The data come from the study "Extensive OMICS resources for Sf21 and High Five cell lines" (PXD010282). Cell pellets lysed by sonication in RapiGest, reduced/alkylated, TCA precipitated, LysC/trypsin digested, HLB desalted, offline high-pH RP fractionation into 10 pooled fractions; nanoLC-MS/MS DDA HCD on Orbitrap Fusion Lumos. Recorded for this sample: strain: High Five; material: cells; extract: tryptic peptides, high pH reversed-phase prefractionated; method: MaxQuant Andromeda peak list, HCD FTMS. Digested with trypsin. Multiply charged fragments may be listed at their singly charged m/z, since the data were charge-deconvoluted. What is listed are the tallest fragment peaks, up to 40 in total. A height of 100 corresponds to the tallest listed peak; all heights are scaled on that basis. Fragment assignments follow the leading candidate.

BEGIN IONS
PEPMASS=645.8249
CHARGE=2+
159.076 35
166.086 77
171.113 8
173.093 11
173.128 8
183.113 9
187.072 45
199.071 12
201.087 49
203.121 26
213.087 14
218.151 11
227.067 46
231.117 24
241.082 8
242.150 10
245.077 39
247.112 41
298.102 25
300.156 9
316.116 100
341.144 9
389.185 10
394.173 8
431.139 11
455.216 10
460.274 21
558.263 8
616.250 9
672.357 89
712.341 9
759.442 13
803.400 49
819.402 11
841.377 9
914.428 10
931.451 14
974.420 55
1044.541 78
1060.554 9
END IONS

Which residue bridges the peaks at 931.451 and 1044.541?
That is a gap of 113.090, so it matches leucine or isoleucine (L/I) (residue mass 113.084).

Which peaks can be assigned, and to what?
218.151 y2+ | 460.274 y4+ | 672.357 y6+ | 803.400 y7+ | 931.451 y8+ | 1044.541 y9+ | 247.112 b2+ | 914.428 y8-NH3+ | 183.113 b2-CH4SO+ | 389.185 int(M(ox)LQ) | 455.216 int(PDLE)

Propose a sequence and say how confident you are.
VM(ox)LQMPDLEAK, near certain

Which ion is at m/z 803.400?
mz=803.400; ion=y7+; description=the last 7 residues (MPDLEAK), charge 1+

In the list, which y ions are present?
y2, y4, y6, y7, y8 and y9.

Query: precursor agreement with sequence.
m/z (calc) = 645.8252; error = -0.5 ppm.